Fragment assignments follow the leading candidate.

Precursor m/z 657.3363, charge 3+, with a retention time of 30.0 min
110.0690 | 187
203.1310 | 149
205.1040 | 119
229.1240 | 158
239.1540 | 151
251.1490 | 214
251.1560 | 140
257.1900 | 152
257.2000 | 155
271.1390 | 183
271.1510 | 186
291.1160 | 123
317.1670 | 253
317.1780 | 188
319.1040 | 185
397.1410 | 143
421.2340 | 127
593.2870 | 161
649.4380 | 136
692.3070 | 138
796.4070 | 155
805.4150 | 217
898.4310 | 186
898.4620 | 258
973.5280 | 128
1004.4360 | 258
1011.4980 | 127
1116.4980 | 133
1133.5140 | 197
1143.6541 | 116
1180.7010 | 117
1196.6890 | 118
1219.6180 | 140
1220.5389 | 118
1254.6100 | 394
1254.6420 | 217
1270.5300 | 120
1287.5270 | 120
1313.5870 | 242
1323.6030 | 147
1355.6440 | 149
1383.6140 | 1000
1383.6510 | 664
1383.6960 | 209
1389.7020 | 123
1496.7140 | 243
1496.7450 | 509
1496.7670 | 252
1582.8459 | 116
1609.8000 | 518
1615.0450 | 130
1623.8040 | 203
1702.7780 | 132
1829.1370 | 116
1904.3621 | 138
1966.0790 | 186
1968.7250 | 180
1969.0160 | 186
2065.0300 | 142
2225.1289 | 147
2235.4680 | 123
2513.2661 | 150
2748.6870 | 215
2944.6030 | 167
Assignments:
H immonium: 110.0690
b2+: 251.1490
b11++: 692.3070
b6+: 796.4070
b13++: 805.4150
b14++: 898.4310
b10+: 1254.6100
y11-NH3+: 1313.5870
a11+: 1355.6440
b11+: 1383.6140
b12+: 1496.7140
b13+: 1609.8000
y14-NH3+: 1702.7780
Candidates, best first:
- IHQFNRDVEDEILWVG	90%
Modifications: none; Calculated mass: 1968.9694 Da; Precursor error: +9.0 ppm; Share of listed intensity explained: 30%; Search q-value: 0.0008; Source protein: Spectrin beta chain, non-erythrocytic 1 (SPTBN1, Q01082); Protein positions: 1487-1502; Species: Homo sapiens; Residues whose order the peaks leave open: I1-H2, Q3-R6, D7-D10, V15-G16

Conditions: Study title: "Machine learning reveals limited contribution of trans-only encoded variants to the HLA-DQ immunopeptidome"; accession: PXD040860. The origin of the sample is Homo sapiens. Recorded for this sample: run type: fraction series; strain: IHW09063; material: HLA-homozygous B lymphoblastoid cells; medium: RPMI with 15% fetal bovine serum and sodium pyruvate; extract: HLA-DQ-bound peptides (SPVL3 antibody affinity eluate); fraction: RP-HPLC fraction 25. Keep in mind that nobody digested this sample with a protease before measuring it. Spectrometer: TripleTOF 5600.